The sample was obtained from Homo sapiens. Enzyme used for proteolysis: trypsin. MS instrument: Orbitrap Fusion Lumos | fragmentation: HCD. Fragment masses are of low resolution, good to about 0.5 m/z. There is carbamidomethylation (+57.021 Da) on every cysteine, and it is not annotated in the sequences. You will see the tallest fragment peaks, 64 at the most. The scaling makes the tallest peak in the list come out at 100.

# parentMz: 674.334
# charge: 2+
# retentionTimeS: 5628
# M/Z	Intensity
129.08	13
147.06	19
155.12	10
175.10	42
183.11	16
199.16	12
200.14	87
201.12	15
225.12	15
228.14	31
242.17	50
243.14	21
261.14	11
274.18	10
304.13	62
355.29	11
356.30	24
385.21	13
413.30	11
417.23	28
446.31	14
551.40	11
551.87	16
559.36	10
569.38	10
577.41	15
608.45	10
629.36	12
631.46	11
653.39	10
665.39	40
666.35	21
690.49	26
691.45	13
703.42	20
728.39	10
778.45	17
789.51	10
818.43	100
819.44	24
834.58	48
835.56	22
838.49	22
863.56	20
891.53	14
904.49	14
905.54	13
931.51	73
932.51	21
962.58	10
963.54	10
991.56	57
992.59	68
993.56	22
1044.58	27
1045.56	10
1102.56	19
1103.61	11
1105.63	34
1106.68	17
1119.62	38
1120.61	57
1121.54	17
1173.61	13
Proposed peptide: [Carbamyl]-MELIDDNTVVR
Match confidence: highly likely, 85%
Next best: none of these [less likely, 15%]
Mods: carbamylation on the N-terminus | Molecular formula: C55H94N16O21S | Calculated monoisotopic mass: 1346.6500 Da | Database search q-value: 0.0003 | Source protein: Epithelial splicing regulatory protein 1 (ESRP1, Q6NXG1) | Protein positions: 218-228 | Stretches of unproven order: M1-E2, D6-V9, V10-R11
Matched peaks:
y7 818.43
y8 931.51
b2 304.13
y1 or b1 175.10
precursor-H2O(2+) 665.39
b3 417.23
y9 1044.58
y7 iso1 819.44
y3-NH3 356.30
y8 iso1 932.51
y6 703.42
a1 147.06
y10 or b10 1173.61
y3-H2O 355.29
y2 274.18
y9 iso1 1045.56